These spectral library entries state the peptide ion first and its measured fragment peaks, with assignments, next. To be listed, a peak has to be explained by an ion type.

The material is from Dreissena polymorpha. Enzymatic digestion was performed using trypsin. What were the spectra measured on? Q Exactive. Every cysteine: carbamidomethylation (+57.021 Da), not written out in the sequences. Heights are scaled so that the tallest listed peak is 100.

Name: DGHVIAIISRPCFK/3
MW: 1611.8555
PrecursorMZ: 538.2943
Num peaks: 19
120.081 99 Imm-F
129.102 100 y1-H2O
130.086 34 y1-NH3
147.113 42 y1
284.195 10 internal-VIA
292.103 13 b3-H2O
310.114 59 b3
409.183 27 b4
480.942 16 y12^3
522.261 14 b5
546.298 11 y9^2
551.263 12 y4
593.305 23 b6
602.844 21 y10^2
777.378 6 y6-NH3
794.393 34 y6
907.484 37 y7
1020.561 12 y8
1091.599 27 y9
P(correct): 99%

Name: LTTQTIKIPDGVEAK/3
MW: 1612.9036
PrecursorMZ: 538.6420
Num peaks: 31
129.102 86 y1-H2O
130.086 14 y1-NH3
147.112 24 y1
185.092 11 internal-PD-CO
187.144 46 a2
197.127 14 b2-H2O
201.123 10 y2-NH3
212.103 9 internal-TQ-H2O
213.087 10 internal-PD
215.139 23 b2
218.150 33 y2
230.113 30 internal-TQ
242.186 9 internal-IK
313.151 16 internal-TTQ-H2O
329.181 15 y3-H2O
331.161 13 internal-TTQ
347.193 13 y3
358.184 21 y7^2
369.177 8 internal-PDGV
426.234 9 b4-H2O
498.217 9 internal-PDGVE
503.282 34 y5
527.283 8 b5-H2O
569.256 8 internal-PDGVEA
618.310 18 y6
700.397 12 y13^2
715.361 100 y7
828.445 25 y8
956.542 28 y9
1069.624 9 y10
1170.670 8 y11
P(correct): 99%

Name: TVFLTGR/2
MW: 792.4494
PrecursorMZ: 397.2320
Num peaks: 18
72.081 14 Imm-V
74.061 5 a1
86.097 20 Imm-L/I
112.087 2 Imm-R-NH3
120.081 19 Imm-F
158.092 5 y1-NH3
173.128 100 a2
175.119 11 y1
201.124 16 b2
215.114 3 y2-NH3
232.141 3 y2
233.165 7 internal-FL-CO
261.160 5 internal-FL
316.163 6 y3-NH3
333.188 14 y3
446.271 13 y4
576.310 2 y5-NH3
593.341 52 y5
P(correct): 99%